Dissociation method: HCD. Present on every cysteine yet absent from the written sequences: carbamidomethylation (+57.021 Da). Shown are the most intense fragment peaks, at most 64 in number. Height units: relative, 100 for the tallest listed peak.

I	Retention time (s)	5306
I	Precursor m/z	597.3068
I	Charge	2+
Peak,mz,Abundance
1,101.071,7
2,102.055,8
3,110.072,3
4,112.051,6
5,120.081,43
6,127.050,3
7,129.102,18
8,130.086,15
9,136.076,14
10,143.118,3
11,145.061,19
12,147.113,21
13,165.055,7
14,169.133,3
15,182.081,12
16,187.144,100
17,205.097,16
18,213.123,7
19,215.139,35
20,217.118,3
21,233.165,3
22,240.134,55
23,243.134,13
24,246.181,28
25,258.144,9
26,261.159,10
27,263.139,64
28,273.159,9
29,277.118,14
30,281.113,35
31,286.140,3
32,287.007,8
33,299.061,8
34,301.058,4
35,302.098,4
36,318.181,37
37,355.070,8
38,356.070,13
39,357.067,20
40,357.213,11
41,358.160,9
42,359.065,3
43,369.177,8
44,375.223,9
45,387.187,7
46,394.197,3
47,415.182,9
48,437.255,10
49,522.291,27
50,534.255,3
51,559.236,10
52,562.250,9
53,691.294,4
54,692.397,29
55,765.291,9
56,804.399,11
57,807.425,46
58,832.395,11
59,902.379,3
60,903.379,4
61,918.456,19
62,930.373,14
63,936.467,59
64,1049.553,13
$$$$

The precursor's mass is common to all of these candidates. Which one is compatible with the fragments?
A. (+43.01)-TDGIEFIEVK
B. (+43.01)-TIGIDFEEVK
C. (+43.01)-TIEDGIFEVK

C, which is (+43.01)-TIEDGIFEVK. The counts of b and y ions that match are 6 for A, 7 for B and 12 for C.

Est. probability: 99%
Fragment assignments:
936.467  y8+
240.134  b2-H2O+
807.425  y7+
120.081  imm. F
318.181  int(GIF)
215.139  int(IE-CO)
692.397  y6+
246.181  y2+
522.291  y4+
147.113  y1+
145.061  b1+
918.456  y8-H2O+
129.102  y1-H2O+
130.086  y1-NH3+
277.118  int(FE)
1049.553  y9+
243.134  int(IE)
357.213  y3-H2O+
559.236  b5+
261.159  int(IF)
258.144  b2+
375.223  y3+
358.160  int(IED)
415.182  int(IEDG)
369.177  b3-H2O+
102.055  imm. E
387.187  b3+
302.098  int(EDG)
233.165  int(IF-CO)
286.140  int(DGI)